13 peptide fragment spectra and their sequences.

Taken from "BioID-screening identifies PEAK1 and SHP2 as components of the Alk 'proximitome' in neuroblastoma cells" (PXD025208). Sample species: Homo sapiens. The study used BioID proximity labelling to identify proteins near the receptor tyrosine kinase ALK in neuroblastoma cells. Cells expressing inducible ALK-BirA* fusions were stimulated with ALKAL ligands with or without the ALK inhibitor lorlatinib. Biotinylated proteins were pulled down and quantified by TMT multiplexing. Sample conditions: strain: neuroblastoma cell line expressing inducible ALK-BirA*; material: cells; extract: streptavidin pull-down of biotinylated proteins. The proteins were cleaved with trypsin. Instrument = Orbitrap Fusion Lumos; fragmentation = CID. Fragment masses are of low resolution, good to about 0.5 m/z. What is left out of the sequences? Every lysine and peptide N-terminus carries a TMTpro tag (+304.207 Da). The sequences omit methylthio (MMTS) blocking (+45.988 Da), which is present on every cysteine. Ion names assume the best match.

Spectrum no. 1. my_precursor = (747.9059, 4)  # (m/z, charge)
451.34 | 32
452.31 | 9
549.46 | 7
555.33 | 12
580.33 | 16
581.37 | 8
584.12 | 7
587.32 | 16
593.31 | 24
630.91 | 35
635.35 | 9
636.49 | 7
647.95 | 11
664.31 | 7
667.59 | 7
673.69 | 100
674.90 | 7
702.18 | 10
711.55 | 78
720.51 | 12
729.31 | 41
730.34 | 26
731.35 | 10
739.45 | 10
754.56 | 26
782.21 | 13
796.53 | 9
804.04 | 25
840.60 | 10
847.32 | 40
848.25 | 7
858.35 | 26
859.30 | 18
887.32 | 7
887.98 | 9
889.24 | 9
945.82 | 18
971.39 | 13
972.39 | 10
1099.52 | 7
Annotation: 451.34 (y1 +K); 580.33 (y2 +E); 729.31 (y3 +C); 858.35 (y4 +E); 971.39 (y5 +L); 1099.52 (y6 +Q); 647.95 (b6²⁺); 555.33 (b9³⁺ +MHT); 889.24 (b10²⁺ +L); 945.82 (b11²⁺ +L); 630.91 (b11³⁺); 673.69 (b12³⁺ +Q); 804.04 (b15³⁺ +LEC); 782.21 (b8²⁺ or y10²⁺); 452.31 (y1 M+1); 972.39 (y5 M+1)
Candidate: LKEADEMHTLLQLECEK (99%)
Modified residues: only the fixed ones | Calculated monoisotopic mass: 2987.5952 Da | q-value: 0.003 | Residues the ladder does not order: L1-E6, M7-T9

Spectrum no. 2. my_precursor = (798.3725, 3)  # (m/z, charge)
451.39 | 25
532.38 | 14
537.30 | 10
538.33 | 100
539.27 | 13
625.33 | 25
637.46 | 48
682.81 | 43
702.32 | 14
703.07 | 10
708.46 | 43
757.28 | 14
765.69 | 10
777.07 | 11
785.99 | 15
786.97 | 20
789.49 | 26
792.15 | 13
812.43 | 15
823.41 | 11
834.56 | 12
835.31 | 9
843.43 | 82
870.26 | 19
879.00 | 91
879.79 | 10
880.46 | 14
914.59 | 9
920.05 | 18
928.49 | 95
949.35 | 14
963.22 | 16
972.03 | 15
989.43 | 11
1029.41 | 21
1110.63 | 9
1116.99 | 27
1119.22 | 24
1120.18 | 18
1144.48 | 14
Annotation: 451.39 (y1 +K); 538.33 (y2 +S); 637.46 (y3 +V); 708.46 (y4 +A); 823.41 (y5 +D); 880.46 (y6 +G); 1029.41 (y7 +C); 1144.48 (y8 +D); 812.43 (b4); 949.35 (b5 +H); 532.38 (b6²⁺ +N); 625.33 (b8²⁺ +GE); 682.81 (b9²⁺ +D); 757.28 (b10²⁺ +C); 785.99 (b11²⁺ +G); 843.43 (b12²⁺ +D); 879.00 (b13²⁺ +A); 928.49 (b14²⁺ +V); 972.03 (b15²⁺ +S); 834.56 (b12-H2O²⁺); 539.27 (y2 M+1)
Candidate: EYSQHNGEDCGDAVSK (99%)
Modified residues: only the fixed ones | Calculated monoisotopic mass: 2392.0921 Da | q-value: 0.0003 | Residues the ladder does not order: E1-Q4, G7-E8

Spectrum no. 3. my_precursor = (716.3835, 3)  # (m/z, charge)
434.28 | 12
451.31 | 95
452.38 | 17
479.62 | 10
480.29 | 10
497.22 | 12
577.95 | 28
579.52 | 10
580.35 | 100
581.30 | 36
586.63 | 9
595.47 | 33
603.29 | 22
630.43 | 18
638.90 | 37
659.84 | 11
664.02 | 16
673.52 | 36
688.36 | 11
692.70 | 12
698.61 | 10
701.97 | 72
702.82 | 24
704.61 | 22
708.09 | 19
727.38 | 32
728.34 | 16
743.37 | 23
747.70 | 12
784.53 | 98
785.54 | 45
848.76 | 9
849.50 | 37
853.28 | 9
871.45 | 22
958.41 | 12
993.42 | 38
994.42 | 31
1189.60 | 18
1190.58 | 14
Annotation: 451.31 (y1 +K); 580.35 (y2 +E); 727.38 (y3 +F); 871.45 (y5 +SG); 958.41 (y6 +S); 577.95 (y8²⁺ +PV); 434.28 (b1 +E); 630.43 (b3 +PV); 743.37 (b4 +I); 993.42 (b6 +CT); 497.22 (b6²⁺); 1189.60 (b8 +PV); 595.47 (b8²⁺); 638.90 (b9²⁺ +S); 673.52 (b10-H2O²⁺); 701.97 (b11-H2O²⁺); 784.53 (b12²⁺ or y4); 452.38 (y1 M+1); 581.30 (y2 M+1); 728.34 (y3 M+1); 1190.58 (b8 M+1)
Candidate: EPVICTPVSSGFEK (99%)
Modified residues: only the fixed ones | Calculated monoisotopic mass: 2146.1299 Da | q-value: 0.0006 | Residues the ladder does not order: P2-V3, C5-T6, P7-V8, S10-G11

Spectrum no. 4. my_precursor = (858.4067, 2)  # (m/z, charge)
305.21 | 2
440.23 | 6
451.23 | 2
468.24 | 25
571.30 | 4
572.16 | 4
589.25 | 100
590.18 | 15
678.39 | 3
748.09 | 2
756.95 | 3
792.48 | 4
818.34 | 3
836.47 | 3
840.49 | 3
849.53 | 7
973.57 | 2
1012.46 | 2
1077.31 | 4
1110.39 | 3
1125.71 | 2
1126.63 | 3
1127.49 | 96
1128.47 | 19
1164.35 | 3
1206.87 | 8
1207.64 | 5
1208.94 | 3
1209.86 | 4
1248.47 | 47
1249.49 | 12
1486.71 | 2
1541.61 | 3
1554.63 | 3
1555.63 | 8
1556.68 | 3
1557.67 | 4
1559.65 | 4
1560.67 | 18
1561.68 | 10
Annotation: 589.25 (y5); 1248.47 (y11); 468.24 (b1 +Y); 678.39 (b3 +PL); 792.48 (b4 +N); 1012.46 (b6 +CA); 1127.49 (b7 +D); 1541.61 (b11); 571.30 (y5-H2O); 572.16 (y5-NH3); 1110.39 (b7-NH3); 440.23 (a1); 849.53 (p-H2O²⁺); 590.18 (y5 M+1); 1128.47 (b7 M+1); 1249.49 (y11 M+1)
Candidate: YPLNCADPTSER (99%)
Modified residues: only the fixed ones | Calculated monoisotopic mass: 1714.7979 Da | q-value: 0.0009 | Residues the ladder does not order: P2-L3, C5-A6, P8-E11

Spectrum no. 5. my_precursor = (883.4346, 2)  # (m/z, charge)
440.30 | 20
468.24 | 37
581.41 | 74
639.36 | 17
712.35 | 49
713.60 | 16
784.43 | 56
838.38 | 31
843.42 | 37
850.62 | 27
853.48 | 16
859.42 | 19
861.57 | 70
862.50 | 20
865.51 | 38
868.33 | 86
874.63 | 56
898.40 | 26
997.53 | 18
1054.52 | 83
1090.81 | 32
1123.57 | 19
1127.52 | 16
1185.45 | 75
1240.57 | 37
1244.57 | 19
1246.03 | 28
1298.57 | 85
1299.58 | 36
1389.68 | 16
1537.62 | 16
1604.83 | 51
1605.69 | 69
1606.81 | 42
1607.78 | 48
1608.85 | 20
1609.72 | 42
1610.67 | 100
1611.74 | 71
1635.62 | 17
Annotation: 639.36 (y5); 868.33 (y7 +TQ); 997.53 (y8 +E); 1054.52 (y9 +G); 1185.45 (y10 +M); 1298.57 (y11 +L); 468.24 (b1 +Y); 581.41 (b2 +L); 712.35 (b3 +M); 898.40 (b5 +GE); 1127.52 (b7 +TQ); 1240.57 (b8 +L); 1389.68 (b9 +C); 440.30 (a1); 874.63 (p-H2O²⁺); 1299.58 (y11 M+1)
Candidate: YLMGETQLCTTR (99%)
Modified residues: only the fixed ones | Calculated monoisotopic mass: 1764.8533 Da | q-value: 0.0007 | Residues the ladder does not order: T6-Q7, T10-R12

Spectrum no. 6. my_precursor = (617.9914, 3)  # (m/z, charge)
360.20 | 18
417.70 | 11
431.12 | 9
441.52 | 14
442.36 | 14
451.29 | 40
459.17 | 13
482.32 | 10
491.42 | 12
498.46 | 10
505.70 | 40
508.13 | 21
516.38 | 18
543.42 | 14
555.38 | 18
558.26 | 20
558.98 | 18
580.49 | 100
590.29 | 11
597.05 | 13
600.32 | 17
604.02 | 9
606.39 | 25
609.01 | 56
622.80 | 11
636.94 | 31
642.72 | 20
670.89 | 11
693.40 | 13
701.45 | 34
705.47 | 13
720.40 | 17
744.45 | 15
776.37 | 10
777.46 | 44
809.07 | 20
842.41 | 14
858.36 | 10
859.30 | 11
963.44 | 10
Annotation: 451.29 (y1 +K); 693.40 (y3 +IE); 842.41 (y4 +C); 543.42 (y6²⁺ +NE); 442.36 (b1 +H); 555.38 (b2 +L); 441.52 (b5²⁺ +PDN); 505.70 (b6²⁺ +E); 636.94 (b8²⁺ +CI); 701.45 (b9²⁺ +E); 580.49 (b7²⁺ or y2)
Candidate: HLPDNECIEK (99%)
Modified residues: only the fixed ones | Calculated monoisotopic mass: 1850.9516 Da | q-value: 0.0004 | Residues the ladder does not order: P3-D4

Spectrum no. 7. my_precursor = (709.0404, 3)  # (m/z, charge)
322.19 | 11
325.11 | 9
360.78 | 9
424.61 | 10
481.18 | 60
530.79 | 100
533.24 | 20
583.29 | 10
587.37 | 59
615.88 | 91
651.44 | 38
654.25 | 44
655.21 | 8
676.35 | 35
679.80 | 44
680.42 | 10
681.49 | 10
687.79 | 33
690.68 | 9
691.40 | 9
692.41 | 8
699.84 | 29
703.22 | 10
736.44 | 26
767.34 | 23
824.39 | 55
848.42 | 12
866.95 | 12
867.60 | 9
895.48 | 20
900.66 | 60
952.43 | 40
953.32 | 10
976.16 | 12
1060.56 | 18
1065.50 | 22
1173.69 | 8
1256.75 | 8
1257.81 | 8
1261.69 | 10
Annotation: 322.19 (y2 +M(ox)R); 654.25 (y5 +NM(ox)A); 767.34 (y6 +I); 824.39 (y7 +G); 895.48 (y8 +A); 952.43 (y9 +G); 1065.50 (y10 +I); 533.24 (y10²⁺); 583.29 (y11²⁺ +V); 360.78 (b5²⁺); 848.42 (b6 +Q); 1060.56 (b8 +IV); 530.79 (b8²⁺); 1173.69 (b9 +I); 587.37 (b9²⁺); 615.88 (b10²⁺ +G); 651.44 (b11²⁺ +A); 679.80 (b12²⁺ +G); 736.44 (b13²⁺ +I); 866.95 (b15²⁺ +NM(ox)); 976.16 (b17²⁺ +AM(ox)); 655.21 (y5 M+1); 953.32 (y9 M+1)
Candidate: TGDAAQIVIGAGINM(ox)AM(ox)R (99%)
Modified residues: oxidation on M15 and oxidation on M17 | Calculated monoisotopic mass: 2124.0992 Da | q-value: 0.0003 | Residues the ladder does not order: T1-A5, N14-M15

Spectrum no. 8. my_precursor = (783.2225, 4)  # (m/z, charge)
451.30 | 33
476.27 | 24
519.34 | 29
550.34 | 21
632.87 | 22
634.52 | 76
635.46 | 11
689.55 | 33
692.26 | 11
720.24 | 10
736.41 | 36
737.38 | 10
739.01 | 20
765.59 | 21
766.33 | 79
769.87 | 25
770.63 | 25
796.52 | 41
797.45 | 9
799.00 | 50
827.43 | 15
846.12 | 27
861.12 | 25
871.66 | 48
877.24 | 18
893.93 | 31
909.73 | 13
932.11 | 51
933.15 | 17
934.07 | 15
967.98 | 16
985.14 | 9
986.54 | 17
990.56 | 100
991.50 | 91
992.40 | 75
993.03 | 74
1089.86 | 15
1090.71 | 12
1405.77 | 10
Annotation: 451.30 (y1 +K); 550.34 (y2 +V); 736.41 (y3 +W); 634.52 (y5²⁺ +KV); 769.87 (y8²⁺ +VGD); 827.43 (y9²⁺ +D); 877.24 (y10²⁺ +V); 871.66 (y15³⁺); 909.73 (y16³⁺ +D); 519.34 (b2 +VD); 476.27 (b3²⁺ +K); 632.87 (b6²⁺ +PSE); 689.55 (b7²⁺ +I); 739.01 (b8²⁺ +V); 796.52 (b9²⁺ +D); 846.12 (b10²⁺ +V); 932.11 (b12²⁺ +GD); 799.00 (b14³⁺ +KV); 861.12 (b15³⁺ +W); 893.93 (b16³⁺ +V); 737.38 (y3 M+1)
Candidate: VDKPSEIVDVGDKVWVK (99%)
Modified residues: only the fixed ones | Calculated monoisotopic mass: 3128.8592 Da | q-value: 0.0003 | Residues the ladder does not order: P4-E6, G11-D12, K13-V14

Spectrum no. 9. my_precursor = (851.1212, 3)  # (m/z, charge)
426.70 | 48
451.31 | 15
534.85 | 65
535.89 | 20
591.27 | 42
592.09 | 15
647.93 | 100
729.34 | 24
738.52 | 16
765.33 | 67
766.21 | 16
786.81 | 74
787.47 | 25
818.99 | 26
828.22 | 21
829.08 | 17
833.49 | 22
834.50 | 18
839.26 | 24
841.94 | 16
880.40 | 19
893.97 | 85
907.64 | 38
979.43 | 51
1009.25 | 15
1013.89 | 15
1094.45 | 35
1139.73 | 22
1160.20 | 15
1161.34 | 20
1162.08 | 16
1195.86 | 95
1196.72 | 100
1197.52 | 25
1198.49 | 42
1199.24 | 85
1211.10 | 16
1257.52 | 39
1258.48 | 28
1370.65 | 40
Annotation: 765.33 (y6); 880.40 (y7 +D); 979.43 (y8 +V); 1094.45 (y9 +D); 1257.52 (y10 +Y); 1370.65 (y11 +L); 907.64 (y15²⁺); 426.70 (b2²⁺ +KD); 534.85 (b4²⁺ +SE); 591.27 (b5²⁺ +I); 647.93 (b6²⁺ +L); 729.34 (b7²⁺ +Y); 786.81 (b8²⁺ +D); 893.97 (b10²⁺ +VD); 1009.25 (b12²⁺ +TE); 1139.73 (b14²⁺ +NF); 766.21 (y6 M+1); 1258.48 (y10 M+1)
Candidate: KDSEILYDVDTENFVR (99%)
Modified residues: only the fixed ones | Calculated monoisotopic mass: 2550.3463 Da | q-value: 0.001 | Residues the ladder does not order: S3-E4, T11-E12, N13-F14, V15-R16

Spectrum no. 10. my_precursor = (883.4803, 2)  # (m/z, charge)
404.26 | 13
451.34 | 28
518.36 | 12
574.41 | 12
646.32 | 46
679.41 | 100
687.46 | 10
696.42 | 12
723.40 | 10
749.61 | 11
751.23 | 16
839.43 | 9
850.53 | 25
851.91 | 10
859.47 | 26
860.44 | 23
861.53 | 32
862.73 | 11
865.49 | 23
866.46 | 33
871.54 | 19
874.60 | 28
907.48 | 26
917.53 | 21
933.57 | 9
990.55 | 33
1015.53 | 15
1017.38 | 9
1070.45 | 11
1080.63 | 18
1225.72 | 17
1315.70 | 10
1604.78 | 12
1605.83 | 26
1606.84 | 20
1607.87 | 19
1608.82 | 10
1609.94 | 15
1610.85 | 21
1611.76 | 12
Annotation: 451.34 (y1 +K); 696.42 (y4 +TSG); 859.47 (y5 +Y); 1015.53 (y7 +GV); 1225.72 (y9 +PI); 751.23 (b4); 907.48 (b6 +GV); 1070.45 (b7 +Y); 1315.70 (b10 +TSG); 679.41 (y4-NH3); 723.40 (a4); 874.60 (p-H2O²⁺)
Candidate: CSPIGVYTSGK (98%)
Modified residues: only the fixed ones | Calculated monoisotopic mass: 1764.9400 Da | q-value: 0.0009 | Residues the ladder does not order: C1-S2, P3-I4, G5-V6, T8-G10

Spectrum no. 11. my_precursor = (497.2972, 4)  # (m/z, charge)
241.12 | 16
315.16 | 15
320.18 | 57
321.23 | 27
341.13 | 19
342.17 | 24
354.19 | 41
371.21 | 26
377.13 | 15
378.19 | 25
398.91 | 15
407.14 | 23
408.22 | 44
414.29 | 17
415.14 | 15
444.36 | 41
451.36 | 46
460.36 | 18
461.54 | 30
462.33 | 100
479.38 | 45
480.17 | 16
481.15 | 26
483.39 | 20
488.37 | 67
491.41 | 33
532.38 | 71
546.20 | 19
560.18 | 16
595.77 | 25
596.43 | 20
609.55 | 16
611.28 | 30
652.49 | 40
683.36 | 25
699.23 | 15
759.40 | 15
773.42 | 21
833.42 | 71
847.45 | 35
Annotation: 546.20 (y4); 683.36 (y5 +H); 342.17 (y5²⁺); 398.91 (y6²⁺ +L); 532.38 (y9²⁺ +PVA); 462.33 (b3²⁺ +AKD); 595.77 (b6²⁺ +PVA); 652.49 (b7²⁺ +L); 481.15 (b8³⁺ +H)
Candidate: AKDPVALHELER (95%)
Modified residues: only the fixed ones | Calculated monoisotopic mass: 1985.1555 Da | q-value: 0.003 | Residues the ladder does not order: A1-D3, P4-A6, E9-R12

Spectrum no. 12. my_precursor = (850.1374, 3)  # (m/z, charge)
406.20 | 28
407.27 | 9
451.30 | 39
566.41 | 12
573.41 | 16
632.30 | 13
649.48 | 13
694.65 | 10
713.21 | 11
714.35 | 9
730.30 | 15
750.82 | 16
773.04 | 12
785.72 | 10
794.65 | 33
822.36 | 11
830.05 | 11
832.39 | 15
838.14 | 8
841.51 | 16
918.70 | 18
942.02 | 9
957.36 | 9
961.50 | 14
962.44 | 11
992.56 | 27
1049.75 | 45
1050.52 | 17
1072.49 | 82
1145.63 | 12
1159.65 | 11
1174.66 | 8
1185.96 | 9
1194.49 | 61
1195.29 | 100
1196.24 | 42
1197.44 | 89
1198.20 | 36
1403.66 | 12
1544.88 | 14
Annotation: 451.30 (y1 +K); 566.41 (y2 +D); 1145.63 (y4 +KF); 573.41 (y4²⁺); 694.65 (y6²⁺ +LE); 730.30 (y7²⁺ +A); 794.65 (y8²⁺ +E); 406.20 (b1 +T); 632.30 (b3 +PE); 961.50 (b6 +VDD); 1403.66 (b10); 918.70 (b11²⁺ +K); 1049.75 (b13²⁺ +FD); 1072.49 (y13²⁺ or b7-H2O); 407.27 (b1 M+1)
Candidate: TPEVDDEALEKFDK (99%)
Modified residues: only the fixed ones | Calculated monoisotopic mass: 2547.3890 Da | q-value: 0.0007 | Residues the ladder does not order: P2-E3, V4-D6, L9-E10

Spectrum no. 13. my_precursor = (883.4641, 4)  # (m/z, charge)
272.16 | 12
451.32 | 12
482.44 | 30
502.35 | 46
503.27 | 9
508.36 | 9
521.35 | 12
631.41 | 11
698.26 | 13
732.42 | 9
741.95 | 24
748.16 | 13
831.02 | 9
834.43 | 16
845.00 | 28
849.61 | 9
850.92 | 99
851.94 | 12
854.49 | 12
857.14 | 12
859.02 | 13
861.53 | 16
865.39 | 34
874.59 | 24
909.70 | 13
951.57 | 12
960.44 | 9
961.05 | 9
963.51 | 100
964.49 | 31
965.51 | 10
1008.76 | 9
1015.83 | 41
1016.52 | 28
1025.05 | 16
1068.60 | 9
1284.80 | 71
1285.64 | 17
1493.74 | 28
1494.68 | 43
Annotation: 451.32 (y1 +K); 508.36 (y2 +G); 963.51 (y6); 482.44 (y6²⁺); 741.95 (y8²⁺ +SK); 857.14 (y10²⁺ +TE); 748.16 (y15³⁺); 834.43 (y17³⁺ +EE); 521.35 (b2 +SE); 960.44 (b15²⁺); 1025.05 (b16²⁺ +E); 1068.60 (b17²⁺ +S); 1284.80 (b18²⁺ +K); 951.57 (b15-H2O²⁺); 1015.83 (b16-H2O²⁺); 964.49 (y6 M+1)
Candidate: SEPQSPTEELSEAETESKPQTEGK (90%)
Modified residues: only the fixed ones | Calculated monoisotopic mass: 3529.8093 Da | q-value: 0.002 | Residues the ladder does not order: S1-E2, P3-T7, L10-E14, P19-E22